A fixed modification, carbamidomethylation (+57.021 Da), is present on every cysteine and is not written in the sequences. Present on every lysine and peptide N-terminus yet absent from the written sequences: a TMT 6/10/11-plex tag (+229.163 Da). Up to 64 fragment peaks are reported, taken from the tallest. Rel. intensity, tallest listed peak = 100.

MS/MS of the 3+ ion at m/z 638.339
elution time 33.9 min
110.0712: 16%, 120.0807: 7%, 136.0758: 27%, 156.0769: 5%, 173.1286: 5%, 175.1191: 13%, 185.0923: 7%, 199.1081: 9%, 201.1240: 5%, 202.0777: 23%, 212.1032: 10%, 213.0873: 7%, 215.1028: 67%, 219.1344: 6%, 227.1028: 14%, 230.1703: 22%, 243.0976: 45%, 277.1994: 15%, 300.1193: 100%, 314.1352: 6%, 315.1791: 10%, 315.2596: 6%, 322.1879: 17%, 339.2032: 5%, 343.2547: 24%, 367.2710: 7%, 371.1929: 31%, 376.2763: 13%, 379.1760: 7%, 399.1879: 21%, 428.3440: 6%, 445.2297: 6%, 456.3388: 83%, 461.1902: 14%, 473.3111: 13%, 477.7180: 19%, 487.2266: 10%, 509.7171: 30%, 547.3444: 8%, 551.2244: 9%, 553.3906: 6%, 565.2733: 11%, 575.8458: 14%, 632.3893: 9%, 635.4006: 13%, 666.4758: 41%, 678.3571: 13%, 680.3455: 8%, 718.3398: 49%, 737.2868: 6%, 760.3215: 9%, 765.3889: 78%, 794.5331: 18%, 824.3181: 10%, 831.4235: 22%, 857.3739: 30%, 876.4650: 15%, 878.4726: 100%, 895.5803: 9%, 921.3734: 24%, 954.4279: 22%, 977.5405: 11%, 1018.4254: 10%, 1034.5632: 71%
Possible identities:
1. LIPIQTPPSADGDM[Oxidation]GR, probability 99%
PTMs: oxidation on M14
Formula: C79[13C]4H138N21[15N]O27S
Calculated mass: 1911.9927 Da
From protein: DUF2723 domain-containing protein (EU348_11280, A0A411DN68)
Position in protein: 917-932
Observed mass: 1911.995 Da
What each peak is: b2 456.3388 | b4 666.4758 | y10^2 509.7171 | y9-64 857.3739 | b1 343.2547 | y9 921.3734 | intact tag 230.1703 | y10-64 954.4279 | y10-64^2 477.7180 | b5 794.5331 | y9^2 461.1902 | y1 175.1191 | y5-64 487.2266 | y8 824.3181 | y10 1018.4254 | y3-64 315.1791 | y5 551.2244 | y8-64 760.3215 | b6 895.5803 | y3 379.1760 | b3 553.3906 | y7 737.2868 | a1 315.2596 | a2 428.3440 | int. PIQ 339.2032

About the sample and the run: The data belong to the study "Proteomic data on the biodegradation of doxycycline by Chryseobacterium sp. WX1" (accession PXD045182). This sample is of Chryseobacterium sp. P567 origin. Sample conditions: strain: WX1; material: cells; time: 24 h; medium: doxycycline degradation medium. Proteins were proteolysed with trypsin. Spectra from Orbitrap Exploris 480, fragmentation method HCD.